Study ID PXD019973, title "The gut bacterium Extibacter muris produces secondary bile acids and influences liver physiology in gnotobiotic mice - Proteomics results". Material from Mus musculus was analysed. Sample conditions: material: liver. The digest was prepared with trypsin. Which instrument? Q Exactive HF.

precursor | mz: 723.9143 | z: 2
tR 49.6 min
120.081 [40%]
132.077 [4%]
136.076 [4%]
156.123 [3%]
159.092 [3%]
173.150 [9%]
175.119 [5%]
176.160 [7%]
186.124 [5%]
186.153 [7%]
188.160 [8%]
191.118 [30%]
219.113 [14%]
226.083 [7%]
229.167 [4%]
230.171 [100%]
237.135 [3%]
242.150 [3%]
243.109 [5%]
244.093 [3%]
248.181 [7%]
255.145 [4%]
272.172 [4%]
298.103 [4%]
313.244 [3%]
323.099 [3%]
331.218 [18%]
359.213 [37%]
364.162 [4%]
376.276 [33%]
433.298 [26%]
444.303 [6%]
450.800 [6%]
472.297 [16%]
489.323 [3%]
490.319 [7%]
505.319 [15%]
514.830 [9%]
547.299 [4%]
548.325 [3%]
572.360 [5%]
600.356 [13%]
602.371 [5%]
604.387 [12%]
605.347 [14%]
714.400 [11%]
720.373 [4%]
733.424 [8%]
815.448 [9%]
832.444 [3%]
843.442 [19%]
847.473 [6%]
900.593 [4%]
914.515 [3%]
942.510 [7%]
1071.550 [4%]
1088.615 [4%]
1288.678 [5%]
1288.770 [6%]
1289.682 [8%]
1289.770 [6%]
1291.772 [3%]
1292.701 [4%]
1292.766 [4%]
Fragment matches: 230.171: cleaved tag | 359.213: b1 | 376.276: y1 | 843.442: b5 | 331.218: a1 | 472.297: b2 | 505.319: y2 | 600.356: b3 | 604.387: y3 | 714.400: b4 | 815.448: a5 | 733.424: y4 | 942.510: b6 | 847.473: y5 | 444.303: a2 | 572.360: a3 | 1071.550: b7 | 1088.615: y7 | 914.515: a6
Plausible peptides:
#1 (+229.16)-ELQNEVEK(+229.16), probability 99%
Mods: a TMT 6/10/11-plex tag on the N-terminus and a TMT 6/10/11-plex tag on K8
Elemental formula: C57[13C]8H109N13[15N]2O21
Intensity explained: 50%
Backbone bonds with an ion: 7 of 7
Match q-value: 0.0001